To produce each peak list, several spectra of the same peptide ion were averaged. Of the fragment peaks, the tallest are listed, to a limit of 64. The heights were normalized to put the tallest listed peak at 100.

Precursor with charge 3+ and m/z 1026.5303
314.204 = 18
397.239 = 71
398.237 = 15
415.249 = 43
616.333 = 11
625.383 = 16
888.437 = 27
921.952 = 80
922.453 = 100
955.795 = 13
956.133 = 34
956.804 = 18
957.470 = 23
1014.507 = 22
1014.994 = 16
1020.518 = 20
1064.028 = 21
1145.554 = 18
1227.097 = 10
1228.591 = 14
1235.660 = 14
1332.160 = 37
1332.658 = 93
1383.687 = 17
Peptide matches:
1. VLTTPLYYVNAPPHMGSAYTTIAADAIAR | 90%
Modifications: none; Molecular formula: C140H217N35O41S; Calculated mass: 3076.5692 Da; Backbone bonds with an ion: 10 of 28
Fragment annotation: 616.333 [y6], 921.952 [y18^2+], 957.470 [y19^2+], 1014.507 [y20^2+], 1064.028 [y21^2+], 1145.554 [y22^2+], 1227.097 [y23^2+], 1332.160 [y25^2+], 955.795 [y27^3+], 314.204 [b3], 415.249 [b4], 625.383 [b6], 1235.660 [b11], 397.239 [b4-18], 1020.518 [precursor-18^3+], 398.237 [b4-18 isotope], 922.453 [y18^2+ isotope], 956.133 [y27^3+ isotope], 1014.994 [y20^2+ isotope], 1332.658 [y25^2+ isotope]

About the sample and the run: This one is from Zea mays. For these spectra the fragmentation method was CID.